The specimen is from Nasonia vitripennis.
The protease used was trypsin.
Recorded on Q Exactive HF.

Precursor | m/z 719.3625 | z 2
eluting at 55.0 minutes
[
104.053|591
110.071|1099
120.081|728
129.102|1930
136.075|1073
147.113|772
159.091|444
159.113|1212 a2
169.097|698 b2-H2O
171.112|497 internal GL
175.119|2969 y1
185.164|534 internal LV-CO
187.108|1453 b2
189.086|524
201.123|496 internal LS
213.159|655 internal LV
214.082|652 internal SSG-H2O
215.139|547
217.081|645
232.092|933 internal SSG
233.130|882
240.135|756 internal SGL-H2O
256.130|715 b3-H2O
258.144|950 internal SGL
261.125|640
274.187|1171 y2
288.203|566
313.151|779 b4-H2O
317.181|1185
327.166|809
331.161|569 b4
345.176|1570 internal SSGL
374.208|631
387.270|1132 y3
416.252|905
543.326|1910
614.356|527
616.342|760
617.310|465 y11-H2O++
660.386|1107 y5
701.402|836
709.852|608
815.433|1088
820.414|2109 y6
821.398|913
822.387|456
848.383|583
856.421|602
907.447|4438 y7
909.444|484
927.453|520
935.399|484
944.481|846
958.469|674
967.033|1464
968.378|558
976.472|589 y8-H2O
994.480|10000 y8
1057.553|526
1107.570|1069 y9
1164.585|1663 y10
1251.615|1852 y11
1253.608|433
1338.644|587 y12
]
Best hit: VSSGLSSC[Carbamidomethyl]C[Carbamidomethyl]LLVR [secure, 99%]
Mods: carbamidomethylation on C8 and carbamidomethylation on C9
Monoisotopic mass: 1436.7116 Da
Intensity explained: 60%
Bonds covered: 11 of 12
Protein: Dimethylargininase (100116388, A0A7M7LL68)
Location: 267-279
Organism: Nasonia vitripennis
Precursor neutral mass: 1436.710 Da
Order not fixed by the main ion series: C9-L10